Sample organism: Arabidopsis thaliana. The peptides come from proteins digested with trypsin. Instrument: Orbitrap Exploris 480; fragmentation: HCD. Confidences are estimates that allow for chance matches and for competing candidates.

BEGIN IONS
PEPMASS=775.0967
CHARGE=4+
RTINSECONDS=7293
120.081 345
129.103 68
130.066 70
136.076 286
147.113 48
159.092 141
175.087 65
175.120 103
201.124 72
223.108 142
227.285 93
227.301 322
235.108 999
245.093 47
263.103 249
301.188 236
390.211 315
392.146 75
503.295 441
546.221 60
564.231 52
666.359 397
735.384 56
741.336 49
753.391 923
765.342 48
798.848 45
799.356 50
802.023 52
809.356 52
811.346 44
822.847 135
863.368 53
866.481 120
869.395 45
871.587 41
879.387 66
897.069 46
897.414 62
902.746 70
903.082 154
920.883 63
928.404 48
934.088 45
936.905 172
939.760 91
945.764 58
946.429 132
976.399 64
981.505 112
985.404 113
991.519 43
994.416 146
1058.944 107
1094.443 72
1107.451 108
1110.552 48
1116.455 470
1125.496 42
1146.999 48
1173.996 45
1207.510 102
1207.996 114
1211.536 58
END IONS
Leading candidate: DFETAIQHYSTAIEIDDEDISYLTNR with a potassium ion in place of a proton (+37.956 Da); the site is not settled (prob. 0.90)
Matched peaks: 120.081: immonium F | 136.076: immonium Y | 175.120: y1+ | 201.124: internal IS | 235.108: a2+ | 245.093: b2-H2O+ | 263.103: b2+ | 390.211: y3+ | 392.146: b3+ | 503.295: y4+ | 546.221: b5-H2O+ | 564.231: b5+ | 666.359: y5+ | 735.384: y6-H2O+ | 753.391: y6+ | 822.847: b14++ | 866.481: y7+ | 879.387: b15++ | 902.746: y23+++ | 903.082: y23+++ isotope | 928.404: b16-NH3++ | 936.905: b16++ | 945.764: y24+++ | 981.505: y8+ | 985.404: b17-H2O++ | 994.416: b17++ | 1058.944: b18++ | 1107.451: b19-H2O++ | 1110.552: y9+ | 1116.455: b19++ | 1146.999: y19++ | 1207.510: b21-H2O++ | 1207.996: b21-NH3++